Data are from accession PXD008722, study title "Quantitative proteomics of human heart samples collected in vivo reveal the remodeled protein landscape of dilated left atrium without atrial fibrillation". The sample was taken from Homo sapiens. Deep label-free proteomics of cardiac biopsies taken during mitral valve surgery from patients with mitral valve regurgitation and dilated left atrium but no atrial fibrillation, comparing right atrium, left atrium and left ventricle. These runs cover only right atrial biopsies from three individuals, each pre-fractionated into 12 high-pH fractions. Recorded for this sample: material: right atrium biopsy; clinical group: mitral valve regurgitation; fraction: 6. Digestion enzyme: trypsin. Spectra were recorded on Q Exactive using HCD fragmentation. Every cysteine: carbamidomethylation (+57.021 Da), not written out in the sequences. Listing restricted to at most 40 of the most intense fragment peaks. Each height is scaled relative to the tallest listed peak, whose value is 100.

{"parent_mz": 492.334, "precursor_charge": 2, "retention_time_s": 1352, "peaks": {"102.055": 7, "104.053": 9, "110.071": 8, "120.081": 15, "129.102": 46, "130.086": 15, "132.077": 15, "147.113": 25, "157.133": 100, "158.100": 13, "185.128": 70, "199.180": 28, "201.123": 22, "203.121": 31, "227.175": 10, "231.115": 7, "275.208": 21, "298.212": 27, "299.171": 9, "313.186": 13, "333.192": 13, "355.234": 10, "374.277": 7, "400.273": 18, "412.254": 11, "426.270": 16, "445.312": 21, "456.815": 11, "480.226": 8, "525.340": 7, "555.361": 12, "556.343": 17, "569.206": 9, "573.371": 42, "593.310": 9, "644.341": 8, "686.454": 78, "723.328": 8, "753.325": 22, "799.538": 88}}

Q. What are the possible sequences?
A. ALLIQAVKK
P(correct): 99%

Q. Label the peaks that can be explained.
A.
ion	m/z
y1	147.113
y2	275.208
y3	374.277
y4	445.312
y5	573.371
y6	686.454
y7	799.538
y7++	400.273
y8++	456.815
b2	185.128
b3	298.212
y1-H2O	129.102
y1-NH3	130.086
y5-NH3	556.343
a2	157.133
internal-LL-CO	199.180
internal-LL	227.175
internal-QAV	299.171
internal-IQA	313.186
internal-LIQ	355.234
internal-IQAV	412.254
internal-LIQA	426.270

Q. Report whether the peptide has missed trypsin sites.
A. Count: 1. Location: after K8.

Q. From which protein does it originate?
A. Tumor protein p63-regulated gene 1-like protein (TPRG1L, Q5T0D9), residues 214 to 222.